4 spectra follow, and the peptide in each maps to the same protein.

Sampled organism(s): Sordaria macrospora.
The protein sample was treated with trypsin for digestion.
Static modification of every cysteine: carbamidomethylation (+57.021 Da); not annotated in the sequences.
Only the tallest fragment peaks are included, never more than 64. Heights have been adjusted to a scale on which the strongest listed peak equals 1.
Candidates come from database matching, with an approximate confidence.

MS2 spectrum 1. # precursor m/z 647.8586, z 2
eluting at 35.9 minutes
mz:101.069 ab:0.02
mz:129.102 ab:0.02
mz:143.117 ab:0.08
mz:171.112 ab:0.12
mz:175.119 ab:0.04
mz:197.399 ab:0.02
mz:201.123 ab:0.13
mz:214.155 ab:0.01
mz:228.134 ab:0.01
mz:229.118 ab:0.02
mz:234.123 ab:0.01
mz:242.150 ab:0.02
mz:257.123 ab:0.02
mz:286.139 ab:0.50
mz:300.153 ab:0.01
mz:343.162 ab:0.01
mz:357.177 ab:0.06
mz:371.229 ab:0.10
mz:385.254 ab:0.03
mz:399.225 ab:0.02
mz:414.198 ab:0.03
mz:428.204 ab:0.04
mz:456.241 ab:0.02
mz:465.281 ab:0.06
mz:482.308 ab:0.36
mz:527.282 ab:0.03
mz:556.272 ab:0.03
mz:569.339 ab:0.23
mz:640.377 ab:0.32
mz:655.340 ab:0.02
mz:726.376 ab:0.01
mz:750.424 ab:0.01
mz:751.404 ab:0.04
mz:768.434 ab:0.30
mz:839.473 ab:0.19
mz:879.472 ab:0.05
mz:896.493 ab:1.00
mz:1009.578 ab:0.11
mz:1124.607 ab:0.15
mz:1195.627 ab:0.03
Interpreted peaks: y1 = 175.119 | y3 = 385.254 | y4 = 482.308 | y5 = 569.339 | y6 = 640.377 | y7 = 768.434 | y8 = 839.473 | y9 = 896.493 | y10 = 1009.578 | y11 = 1124.607 | b2 = 171.112 | b3 = 286.139 | b4 = 399.225 | b5 = 456.241 | b6 = 527.282 | b7 = 655.340 | b8 = 726.376 | y4-NH3 = 465.281 | y7-H2O = 750.424 | y7-NH3 = 751.404 | y9-NH3 = 879.472 | a2 = 143.117 | a4 = 371.229 | int DI-CO = 201.123 | int DI = 229.118 | int IGA = 242.150 | int GAQ = 257.123 | int ADI = 300.153 | int ADIG = 357.177 | Imm-Q = 101.069
Best candidate: VADIGAQASPPIR
Confidence: 99%

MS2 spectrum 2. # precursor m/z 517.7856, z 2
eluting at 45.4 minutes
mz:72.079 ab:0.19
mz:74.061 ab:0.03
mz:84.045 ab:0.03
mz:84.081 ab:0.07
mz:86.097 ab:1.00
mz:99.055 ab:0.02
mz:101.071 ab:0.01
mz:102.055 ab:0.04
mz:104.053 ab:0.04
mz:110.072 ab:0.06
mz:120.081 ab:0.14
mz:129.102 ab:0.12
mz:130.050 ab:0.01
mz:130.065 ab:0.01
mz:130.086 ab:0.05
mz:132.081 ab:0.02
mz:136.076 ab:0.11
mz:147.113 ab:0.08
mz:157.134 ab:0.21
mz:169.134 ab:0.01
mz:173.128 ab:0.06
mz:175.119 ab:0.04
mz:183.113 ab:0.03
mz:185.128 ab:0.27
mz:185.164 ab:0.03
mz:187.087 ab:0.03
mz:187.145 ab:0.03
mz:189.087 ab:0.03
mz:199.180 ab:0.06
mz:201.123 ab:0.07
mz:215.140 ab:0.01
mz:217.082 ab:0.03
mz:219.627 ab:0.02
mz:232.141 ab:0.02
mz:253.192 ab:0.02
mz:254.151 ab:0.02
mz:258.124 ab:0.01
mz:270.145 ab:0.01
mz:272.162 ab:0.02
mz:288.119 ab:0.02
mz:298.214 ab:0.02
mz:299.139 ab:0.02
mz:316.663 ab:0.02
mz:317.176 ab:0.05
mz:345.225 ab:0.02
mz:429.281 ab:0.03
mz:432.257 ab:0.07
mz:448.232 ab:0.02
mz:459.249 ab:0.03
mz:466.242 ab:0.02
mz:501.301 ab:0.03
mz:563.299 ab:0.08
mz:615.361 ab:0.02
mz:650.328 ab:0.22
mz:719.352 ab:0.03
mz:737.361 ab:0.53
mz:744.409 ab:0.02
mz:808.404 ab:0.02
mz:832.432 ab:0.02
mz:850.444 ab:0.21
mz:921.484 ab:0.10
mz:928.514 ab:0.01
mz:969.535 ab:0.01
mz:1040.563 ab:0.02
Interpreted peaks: y1 = 175.119 | y2 = 232.141 | y3 = 345.225 | y4 = 432.257 | y5 = 563.299 | y6 = 650.328 | y7 = 737.361 | y8 = 850.444 | y9 = 921.484 | b2 = 185.128 | b3 = 298.214 | y6-H2O++ = 316.663 | y7-H2O = 719.352 | y8-H2O = 832.432 | a2 = 157.134 | int IS-CO = 173.128 | int IS-H2O = 183.113 | int IS = 201.123 | int AIS-H2O = 254.151 | int AIS = 272.162 | Imm-L/I = 86.097 | Imm-M = 104.053
Best candidate: LAISSMSLGR
Confidence: 99%

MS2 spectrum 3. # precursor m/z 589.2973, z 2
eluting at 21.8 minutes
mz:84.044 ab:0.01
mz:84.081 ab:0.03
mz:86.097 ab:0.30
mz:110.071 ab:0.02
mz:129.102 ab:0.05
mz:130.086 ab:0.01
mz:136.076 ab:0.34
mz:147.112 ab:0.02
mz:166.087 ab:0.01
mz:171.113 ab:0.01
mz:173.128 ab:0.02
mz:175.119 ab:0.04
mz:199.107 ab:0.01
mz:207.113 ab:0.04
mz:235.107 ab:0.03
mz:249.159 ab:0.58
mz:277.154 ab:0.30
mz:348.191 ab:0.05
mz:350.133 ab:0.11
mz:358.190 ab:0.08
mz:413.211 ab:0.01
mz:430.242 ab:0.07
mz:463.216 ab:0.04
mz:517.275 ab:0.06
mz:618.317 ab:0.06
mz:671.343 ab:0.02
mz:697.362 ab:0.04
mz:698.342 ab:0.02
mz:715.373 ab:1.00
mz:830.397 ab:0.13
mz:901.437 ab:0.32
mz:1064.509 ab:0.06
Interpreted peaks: y1 = 175.119 | y4 = 430.242 | y5 = 517.275 | y6 = 618.317 | y7 = 715.373 | y7++ = 358.190 | y8 = 830.397 | y9 = 901.437 | y10 = 1064.509 | b2 = 277.154 | b3 = 348.191 | b4 = 463.216 | y4-NH3 = 413.211 | y7-H2O = 697.362 | y7-NH3 = 698.342 | a2 = 249.159 | int PT-CO = 171.113 | int PT = 199.107 | int YA-CO = 207.113 | int YA = 235.107 | int YAD = 350.133 | Imm-L/I = 86.097 | Imm-Y = 136.076
Best candidate: IYADPTSPTGR
Confidence: 99%

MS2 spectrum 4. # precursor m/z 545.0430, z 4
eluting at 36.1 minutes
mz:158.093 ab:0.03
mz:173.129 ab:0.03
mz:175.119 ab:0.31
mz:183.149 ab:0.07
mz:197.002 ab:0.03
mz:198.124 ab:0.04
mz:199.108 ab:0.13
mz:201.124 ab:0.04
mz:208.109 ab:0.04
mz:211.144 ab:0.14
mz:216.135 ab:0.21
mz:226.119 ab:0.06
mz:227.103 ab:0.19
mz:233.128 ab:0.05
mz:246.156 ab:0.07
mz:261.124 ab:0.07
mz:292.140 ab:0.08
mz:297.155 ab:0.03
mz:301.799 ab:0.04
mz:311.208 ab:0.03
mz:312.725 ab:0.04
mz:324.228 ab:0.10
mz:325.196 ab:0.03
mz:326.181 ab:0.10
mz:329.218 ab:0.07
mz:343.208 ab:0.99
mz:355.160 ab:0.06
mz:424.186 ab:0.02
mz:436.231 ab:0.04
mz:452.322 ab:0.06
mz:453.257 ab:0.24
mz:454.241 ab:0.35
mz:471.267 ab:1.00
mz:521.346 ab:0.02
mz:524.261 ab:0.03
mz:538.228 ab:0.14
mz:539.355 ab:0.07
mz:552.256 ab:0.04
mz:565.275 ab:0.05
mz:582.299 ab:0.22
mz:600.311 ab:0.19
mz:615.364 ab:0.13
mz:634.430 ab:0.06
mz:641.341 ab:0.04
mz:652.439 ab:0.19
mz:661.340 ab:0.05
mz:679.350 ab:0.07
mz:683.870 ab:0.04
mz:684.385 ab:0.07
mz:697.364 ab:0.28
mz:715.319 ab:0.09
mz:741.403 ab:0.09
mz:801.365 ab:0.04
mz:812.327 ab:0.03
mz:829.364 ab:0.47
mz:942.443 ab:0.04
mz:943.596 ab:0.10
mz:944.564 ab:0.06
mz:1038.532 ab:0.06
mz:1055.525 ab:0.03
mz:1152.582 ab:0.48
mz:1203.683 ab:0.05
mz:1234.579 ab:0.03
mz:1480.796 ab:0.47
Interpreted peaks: y1 = 175.119 | y2 = 246.156 | y3 = 343.208 | y4 = 471.267 | y5 = 600.311 | y6 = 697.364 | y10 = 1234.579 | b2 = 201.124 | b3 = 329.218 | b5 = 539.355 | b6 = 652.439 | b11 = 1203.683 | b13 = 1480.796 | y1-NH3 = 158.093 | y3-H2O = 325.196 | y3-NH3 = 326.181 | y4-H2O = 453.257 | y4-NH3 = 454.241 | y5-H2O = 582.299 | y6-H2O = 679.350 | b3-H2O = 311.208 | b5-H2O = 521.346 | b6-H2O = 634.430 | a2 = 173.129 | int PL-CO = 183.149 | int QP-CO = 198.124 | int PE-CO = 199.108 | int PL = 211.144 | int SK = 216.135 | int QP = 226.119 | int PE = 227.103 | int PY-CO = 233.128 | int PY = 261.124 | int PGH = 292.140 | int QPA = 297.155 | int PLL = 324.228 | int PEQ = 355.160 | int PYY = 424.186 | int KPLL = 452.322 | int PYYN = 538.228 | int PGHPY = 552.256 | int PLLPGH = 615.364 | int PGHPYY = 715.319
Best candidate: LSKPLLPGHPYYNPEQPAR
Confidence: 99%

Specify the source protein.
QA4 (qa4, A0A8S8ZKR8).

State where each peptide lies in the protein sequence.
LAISSMSLGR (5-14), VADIGAQASPPIR (149-161), IYADPTSPTGR (204-214), LSKPLLPGHPYYNPEQPAR (249-267).

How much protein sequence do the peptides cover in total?
A total of 53 of 359 residues (15%).